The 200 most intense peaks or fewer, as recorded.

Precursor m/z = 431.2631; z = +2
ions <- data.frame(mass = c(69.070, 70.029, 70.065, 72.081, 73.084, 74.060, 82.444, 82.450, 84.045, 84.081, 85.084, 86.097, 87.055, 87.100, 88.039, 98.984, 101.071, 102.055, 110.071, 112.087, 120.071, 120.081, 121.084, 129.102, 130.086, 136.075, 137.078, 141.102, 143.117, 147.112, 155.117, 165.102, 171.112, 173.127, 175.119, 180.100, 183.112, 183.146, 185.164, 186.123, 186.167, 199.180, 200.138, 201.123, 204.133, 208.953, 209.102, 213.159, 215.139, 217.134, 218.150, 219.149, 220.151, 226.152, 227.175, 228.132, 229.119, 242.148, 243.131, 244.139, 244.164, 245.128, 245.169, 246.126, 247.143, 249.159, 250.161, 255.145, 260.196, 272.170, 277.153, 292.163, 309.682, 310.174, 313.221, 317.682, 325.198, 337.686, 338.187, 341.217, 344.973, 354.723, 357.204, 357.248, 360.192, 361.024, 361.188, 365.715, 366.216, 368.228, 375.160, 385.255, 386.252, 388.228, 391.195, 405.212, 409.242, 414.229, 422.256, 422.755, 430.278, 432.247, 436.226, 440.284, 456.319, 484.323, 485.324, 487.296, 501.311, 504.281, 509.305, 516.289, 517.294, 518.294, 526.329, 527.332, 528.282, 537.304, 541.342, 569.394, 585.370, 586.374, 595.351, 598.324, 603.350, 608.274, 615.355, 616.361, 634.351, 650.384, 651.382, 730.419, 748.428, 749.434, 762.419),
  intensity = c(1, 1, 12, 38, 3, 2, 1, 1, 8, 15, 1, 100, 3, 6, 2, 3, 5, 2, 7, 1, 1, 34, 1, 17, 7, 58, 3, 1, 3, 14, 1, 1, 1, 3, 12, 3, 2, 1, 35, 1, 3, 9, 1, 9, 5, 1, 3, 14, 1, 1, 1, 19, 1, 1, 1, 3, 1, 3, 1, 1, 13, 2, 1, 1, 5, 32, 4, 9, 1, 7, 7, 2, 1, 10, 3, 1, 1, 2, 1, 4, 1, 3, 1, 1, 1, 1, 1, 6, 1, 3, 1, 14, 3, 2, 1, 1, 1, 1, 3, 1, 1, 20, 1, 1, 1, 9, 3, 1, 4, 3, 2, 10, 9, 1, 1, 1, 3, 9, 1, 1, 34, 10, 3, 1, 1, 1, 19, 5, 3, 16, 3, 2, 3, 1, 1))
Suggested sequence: LYTVLPR
Match confidence: confident, 99%
PTMs: none
Chemical formula: C41H68N10O10
Error: -0.4 ppm
Matched intensity: 54%
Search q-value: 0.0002
Protein match: Isoleucine--tRNA ligase, cytoplasmic (100119155, A0A7M7GD49)
Fragment assignments: imm. L/I = 86.097; imm. Y = 136.075; imm. V = 72.081; internal VL-CO = 185.164; y(5) = 585.370; a(2) = 249.159; y(3) = 385.255; internal VL = 213.159; imm. P = 70.065; y(1) = 175.119; y(5) 13C = 586.374; internal TV = 201.123; y(2)-NH3 = 255.145; y(4) = 484.323; y(2) = 272.170; b(2) = 277.153; y(6)-H2O²⁺ = 365.715; imm. L/I 13C = 87.100; a(2) 13C = 250.161; precursor-H2O²⁺ = 422.256; imm. Y 13C = 137.078; internal TV-CO = 173.127; internal VL-CO 13C = 186.167; y(4) 13C = 485.324; imm. V 13C = 73.084; y(6) = 748.428; y(3)-NH3 = 368.228; internal TV-H2O = 183.112; y(6)-H2O = 730.419; imm. T = 74.060; y(6) 13C = 749.434; b(3)-H2O = 360.192; y(6)-H2O²⁺ 13C = 366.216; precursor-H2O²⁺ 13C = 422.755; imm. R-NH3 = 112.087
Likely also present: VFNINVR, 2+, precursor 431.25. Ions: b(2) = 247.143; b(3) = 361.188; y(3) = 388.228; y(4) = 501.311; y(5) = 615.355; y(6) = 762.419

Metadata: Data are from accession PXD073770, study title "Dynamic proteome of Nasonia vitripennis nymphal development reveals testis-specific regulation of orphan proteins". The sample was obtained from Nasonia vitripennis. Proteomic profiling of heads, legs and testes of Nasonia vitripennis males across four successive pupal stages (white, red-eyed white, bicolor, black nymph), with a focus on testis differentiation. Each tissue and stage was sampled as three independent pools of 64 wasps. Digestion protease: trypsin. Run on Q Exactive HF.